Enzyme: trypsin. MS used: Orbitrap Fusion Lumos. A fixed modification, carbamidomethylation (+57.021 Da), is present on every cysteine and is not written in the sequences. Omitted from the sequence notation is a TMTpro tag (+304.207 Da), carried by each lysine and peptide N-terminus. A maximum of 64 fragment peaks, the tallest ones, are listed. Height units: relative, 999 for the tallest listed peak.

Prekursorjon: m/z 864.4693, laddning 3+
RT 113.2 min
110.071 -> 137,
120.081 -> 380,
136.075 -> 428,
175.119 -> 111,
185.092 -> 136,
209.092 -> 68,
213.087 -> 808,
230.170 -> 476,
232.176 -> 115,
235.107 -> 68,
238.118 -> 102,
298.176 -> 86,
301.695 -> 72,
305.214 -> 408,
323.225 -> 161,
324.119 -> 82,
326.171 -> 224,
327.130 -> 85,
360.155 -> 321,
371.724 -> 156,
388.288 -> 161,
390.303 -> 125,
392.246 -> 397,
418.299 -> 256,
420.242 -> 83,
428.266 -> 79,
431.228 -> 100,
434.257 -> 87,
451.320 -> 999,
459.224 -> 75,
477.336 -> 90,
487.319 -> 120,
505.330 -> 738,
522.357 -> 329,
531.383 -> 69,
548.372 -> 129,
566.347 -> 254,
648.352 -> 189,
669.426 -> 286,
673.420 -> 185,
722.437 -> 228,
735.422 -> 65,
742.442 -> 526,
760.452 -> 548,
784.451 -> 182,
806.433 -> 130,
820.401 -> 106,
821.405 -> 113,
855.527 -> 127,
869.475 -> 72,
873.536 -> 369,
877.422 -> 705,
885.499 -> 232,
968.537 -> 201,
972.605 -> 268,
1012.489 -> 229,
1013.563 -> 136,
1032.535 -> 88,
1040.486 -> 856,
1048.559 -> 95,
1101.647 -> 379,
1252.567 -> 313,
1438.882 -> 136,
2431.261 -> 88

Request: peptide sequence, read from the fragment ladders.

Converting the precursor at m/z 864.4693 (3+) to neutral mass gives 2590.386 Da.

In the y series, reading runs from the C-terminus and begins at water plus a proton (19.018):
y1 451.320: +432.302 = K(+304.21)
y2 522.357: +71.037 = A
y3 669.426: +147.069 = F
y4 784.451: +115.025 = D
y5 885.499: +101.048 = T
y6 1032.535: +147.036 = M(+15.99)
From: last y ion; to: whole peptide (MH+); difference: 1558.86 = an unassigned stretch

Reading the b ions from the N-terminus, with a proton (1.007) as the start:
b1 392.246: +391.239 = S with the terminal +304.21
b2 505.330: +113.084 = L/I
b4 673.420: +168.090 = perhaps A + P (order unknown)
b5 760.452: +87.032 = S
b6 873.536: +113.084 = L/I
b7 972.605: +99.069 = V
b8 1101.647: +129.042 = E

Joining the ladders at b 1101.647 and y 1032.535: 458.22 = an unassigned stretch

Combined: SL[gap 168.090]SLVE[gap 458.22]M(ox)TDFAK. These steps give only the mass of each gap. L stands for leucine or isoleucine, which have the same mass.

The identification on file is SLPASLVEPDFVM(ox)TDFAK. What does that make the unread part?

Gap 168.090 -> PA (168.090)
Gap 458.22 -> PDFV (458.217)
Peptide mass: 2590.385 Da (calculated).

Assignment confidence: very strong, 99%
Ions assigned:
  120.081 F immonium
  185.092 int PD-CO
  213.087 int PD
  305.214 cleaved tag
  326.171 int VEP
  360.155 int PDF
  392.246 b1
  451.320 y1
  459.224 int PDFV
  477.336 a2
  487.319 b2-H2O
  505.330 b2
  522.357 y2
  669.426 y3
  673.420 b4
  742.442 b5-H2O
  760.452 b5
  784.451 y4
  855.527 b6-H2O
  873.536 b6
  885.499 y5
  968.537 y6-CH4SO
  972.605 b7
  1032.535 y6
  1101.647 b8